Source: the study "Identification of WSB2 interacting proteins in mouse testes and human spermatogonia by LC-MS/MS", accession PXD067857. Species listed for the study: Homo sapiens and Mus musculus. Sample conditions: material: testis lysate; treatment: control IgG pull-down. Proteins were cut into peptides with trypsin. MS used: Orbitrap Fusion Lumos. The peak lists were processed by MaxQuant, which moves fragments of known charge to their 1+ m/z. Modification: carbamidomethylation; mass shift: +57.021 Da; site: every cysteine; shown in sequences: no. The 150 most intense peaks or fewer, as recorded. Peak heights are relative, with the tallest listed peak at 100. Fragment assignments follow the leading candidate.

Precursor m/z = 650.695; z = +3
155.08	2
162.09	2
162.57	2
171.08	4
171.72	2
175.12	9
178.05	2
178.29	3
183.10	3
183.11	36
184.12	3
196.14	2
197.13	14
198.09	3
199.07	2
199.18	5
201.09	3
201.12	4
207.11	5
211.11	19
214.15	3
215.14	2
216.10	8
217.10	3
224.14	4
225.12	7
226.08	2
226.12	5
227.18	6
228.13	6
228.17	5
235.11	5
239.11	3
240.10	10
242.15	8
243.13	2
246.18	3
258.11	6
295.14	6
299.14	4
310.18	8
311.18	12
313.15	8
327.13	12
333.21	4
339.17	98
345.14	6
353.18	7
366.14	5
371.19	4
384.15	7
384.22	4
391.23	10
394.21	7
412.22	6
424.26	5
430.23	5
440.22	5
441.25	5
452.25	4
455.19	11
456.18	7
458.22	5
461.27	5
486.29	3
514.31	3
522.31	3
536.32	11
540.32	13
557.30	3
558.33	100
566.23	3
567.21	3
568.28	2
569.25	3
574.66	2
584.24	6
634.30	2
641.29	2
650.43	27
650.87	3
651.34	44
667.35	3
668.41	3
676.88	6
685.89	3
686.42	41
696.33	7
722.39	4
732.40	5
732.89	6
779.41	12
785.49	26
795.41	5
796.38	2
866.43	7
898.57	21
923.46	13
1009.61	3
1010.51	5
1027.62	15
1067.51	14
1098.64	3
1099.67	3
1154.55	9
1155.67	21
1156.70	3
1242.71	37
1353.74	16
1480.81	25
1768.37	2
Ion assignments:
internal PG 155.08
a2 183.11
a2 isotope 184.12
internal QS-H2O 198.09
internal AE 201.09
b2 211.11
internal QL-CO 214.15
internal EL-CO 215.14
internal QS 216.10
internal EL-H2O 225.12
internal PGA 226.12
internal VQ 228.13
internal GAE-H2O 240.10
internal QL 242.15
internal EL 243.13
y2 246.18
internal GAE 258.11
a3 311.18
internal PGAS 313.15
y3 333.21
b3 339.17
internal SGAE 345.14
internal GAEL 371.19
internal PGASV 412.22
b4 452.25
y5 461.27
y10++ 514.31
y6-H2O 540.32
y6 558.33
y7-H2O 668.41
y14-H2O++ 676.88
y14++ 685.89
y7 686.42
y8 785.49
b7 795.41
y9 898.57
b9 923.46
y10-H2O 1009.61
y10 1027.62
y11 1098.64
y12 1155.67
y13 1242.71
y14-NH3 1353.74
y15-H2O 1480.81
Matches:
- [Gln->pyro-Glu]-QVQLQQSGAELVKPGASVK - high
PTMs: cyclisation to pyroglutamate on the N-terminus; Chemical formula: C85H144N24O28; Matched intensity: 61%; Backbone bonds with an ion: 15 of 18; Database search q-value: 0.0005; Measured neutral mass: 1949.063 Da; Order taken from the database: Q1-V2, G15-A16, V18-K19